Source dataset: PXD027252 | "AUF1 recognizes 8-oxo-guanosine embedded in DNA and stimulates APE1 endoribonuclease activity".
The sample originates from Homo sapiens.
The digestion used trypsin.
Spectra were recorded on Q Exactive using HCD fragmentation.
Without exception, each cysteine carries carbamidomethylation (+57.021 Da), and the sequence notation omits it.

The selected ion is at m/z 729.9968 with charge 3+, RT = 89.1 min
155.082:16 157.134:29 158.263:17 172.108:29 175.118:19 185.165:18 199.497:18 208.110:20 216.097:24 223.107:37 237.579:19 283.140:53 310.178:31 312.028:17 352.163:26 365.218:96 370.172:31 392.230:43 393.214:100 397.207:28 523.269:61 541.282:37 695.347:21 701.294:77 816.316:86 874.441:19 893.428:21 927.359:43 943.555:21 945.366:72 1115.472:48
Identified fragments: 310.178 [y2 +YK] | 397.207 [y3 +S] | 701.294 [y6 +GSC] | 816.316 [y7 +D] | 945.366 [y8 +E] | 1115.472 [y10 +GL] | 541.282 [b5] | 927.359 [y8-H2O] | 208.110 [b2-H2O] | 392.230 [b4-H2O] | 393.214 [b4-NH3] | 523.269 [b5-H2O] | 893.428 [b9-NH3] | 155.082 [int PG] | 216.097 [int QS] | 283.140 [int PGQ] | 370.172 [int PGQS]
Interpretation: QPAIMPGQSYGLEDGSCSYK (90%)
Mods: only the fixed ones | Chemical formula: C93H142N24O33S2 | Calculated monoisotopic mass: 2186.9613 Da | Precursor mass error: +3.3 ppm | Share of listed intensity explained: 67% | Bonds covered: 7 of 19 | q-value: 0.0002 | Protein: Heterogeneous nuclear ribonucleoprotein L (HNRNPL, P14866) | Position in protein: 456-475 | Species: Homo sapiens | Order not shown by the fragments: Q1-M5, P6-Y10, G11-L12, G15-C17, Y19-K20